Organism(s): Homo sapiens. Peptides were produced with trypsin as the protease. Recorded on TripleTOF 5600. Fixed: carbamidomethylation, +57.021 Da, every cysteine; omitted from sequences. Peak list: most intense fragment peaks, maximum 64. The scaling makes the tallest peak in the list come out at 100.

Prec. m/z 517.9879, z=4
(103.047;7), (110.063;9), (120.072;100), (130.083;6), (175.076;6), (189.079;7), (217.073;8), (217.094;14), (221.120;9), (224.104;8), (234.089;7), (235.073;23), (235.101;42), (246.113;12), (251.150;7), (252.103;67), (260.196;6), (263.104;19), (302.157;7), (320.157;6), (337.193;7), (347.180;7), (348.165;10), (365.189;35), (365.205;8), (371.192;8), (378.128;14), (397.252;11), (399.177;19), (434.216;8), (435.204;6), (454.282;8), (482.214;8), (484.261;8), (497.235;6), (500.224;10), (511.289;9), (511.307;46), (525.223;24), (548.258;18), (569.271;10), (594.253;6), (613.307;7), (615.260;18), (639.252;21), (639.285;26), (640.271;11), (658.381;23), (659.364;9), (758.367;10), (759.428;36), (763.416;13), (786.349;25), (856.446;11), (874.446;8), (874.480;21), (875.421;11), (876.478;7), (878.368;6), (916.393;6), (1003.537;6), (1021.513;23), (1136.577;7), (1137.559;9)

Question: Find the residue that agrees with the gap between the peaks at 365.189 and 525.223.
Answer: The gap is 160.034, which matches cysteine (C) with carbamidomethylation, residue mass 160.031.

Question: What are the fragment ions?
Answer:
  260.196 y(2)
  397.252 y(3)
  454.282 y(4)
  511.307 y(5)
  759.428 y(7)
  874.446 y(8)
  1021.513 y(9)
  365.189 b(3)
  525.223 b(4)
  786.349 b(6)
  856.446 y(8)-H2O
  347.180 b(3)-H2O
  348.165 b(3)-NH3
  916.393 b(7)-NH3
  337.193 a(3)
  399.177 internal FGGH

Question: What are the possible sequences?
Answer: NHICNFFDFDTFGGHIK
Estimated probability: 99%

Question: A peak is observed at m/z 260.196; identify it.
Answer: The signal at m/z 260.196 is annotated y(2): the last 2 residues (IK), charge 1+.

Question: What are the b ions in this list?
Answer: b3, b4 and b6.

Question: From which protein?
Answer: Cell migration-inducing and hyaluronan-binding protein (CEMIP, Q8WUJ3), residues 513 to 529.